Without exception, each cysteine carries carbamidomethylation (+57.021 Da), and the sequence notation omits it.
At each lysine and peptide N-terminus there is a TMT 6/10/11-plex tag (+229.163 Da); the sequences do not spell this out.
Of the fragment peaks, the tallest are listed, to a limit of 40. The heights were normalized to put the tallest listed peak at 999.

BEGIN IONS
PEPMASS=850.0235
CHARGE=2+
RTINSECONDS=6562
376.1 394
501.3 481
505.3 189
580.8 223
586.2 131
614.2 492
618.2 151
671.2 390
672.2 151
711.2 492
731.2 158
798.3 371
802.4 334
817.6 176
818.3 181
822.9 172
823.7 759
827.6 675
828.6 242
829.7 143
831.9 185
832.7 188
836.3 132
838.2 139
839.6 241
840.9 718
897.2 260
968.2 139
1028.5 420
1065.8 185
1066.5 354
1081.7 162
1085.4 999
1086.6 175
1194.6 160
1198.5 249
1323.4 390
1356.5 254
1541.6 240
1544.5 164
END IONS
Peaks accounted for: y(1) = 376.1; y(2) = 505.3; y(3) = 618.2; y(4) = 731.2; y(5) = 802.4; y(7) = 1028.5; y(8) = 1085.4; y(9) = 1198.5; y(11) = 1356.5; b(3) = 501.3; b(4) = 614.2; b(5) = 671.2; b(7) = 897.2; b(8) = 968.2; b(10) = 1194.6; b(11) = 1323.4; a(4) = 586.2; precursor-H2O++ = 840.9; b(5) iso1 = 672.2
Candidates, best first:
1) LGTIGPEALLEK [almost certain]
PTMs: only the fixed ones | Chemical formula: C72[13C]8H137N15[15N]2O22 | Monoisotopic mass: 1698.0333 Da | Precursor error: -0.5 ppm | Share of listed intensity explained: 54% | Organism: Mus musculus | Order taken from the database: G2-T3, P6-E7

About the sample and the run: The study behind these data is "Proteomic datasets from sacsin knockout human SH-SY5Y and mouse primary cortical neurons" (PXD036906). Sample species: Mus musculus. Digestion protease: trypsin. Fragmentation used: CID. Fragment m/z values are accurate only to about 0.5.